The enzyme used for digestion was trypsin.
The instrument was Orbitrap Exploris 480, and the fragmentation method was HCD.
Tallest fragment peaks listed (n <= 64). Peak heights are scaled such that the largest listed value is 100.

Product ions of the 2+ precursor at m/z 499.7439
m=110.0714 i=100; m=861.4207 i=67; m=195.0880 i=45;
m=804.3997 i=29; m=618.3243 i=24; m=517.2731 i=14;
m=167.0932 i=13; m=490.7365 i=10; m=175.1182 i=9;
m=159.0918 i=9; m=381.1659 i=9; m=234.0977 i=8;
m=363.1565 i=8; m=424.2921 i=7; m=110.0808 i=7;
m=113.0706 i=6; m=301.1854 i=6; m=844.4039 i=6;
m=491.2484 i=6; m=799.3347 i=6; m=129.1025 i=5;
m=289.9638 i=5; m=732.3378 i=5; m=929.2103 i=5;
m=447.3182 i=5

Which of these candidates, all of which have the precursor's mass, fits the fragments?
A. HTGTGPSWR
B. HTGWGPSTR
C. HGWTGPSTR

Final answer: C, HGWTGPSTR.

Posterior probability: 99%
Fragment ions: imm(H) (110.0714); y8 (861.4207); b2 (195.0880); y7 (804.3997); y6 (618.3243); y5 (517.2731); a2 (167.0932); parent-H2O 2+ (490.7365); y1 (175.1182); imm(W) (159.0918); b3 (381.1659); b3-H2O (363.1565); y8-NH3 (844.4039)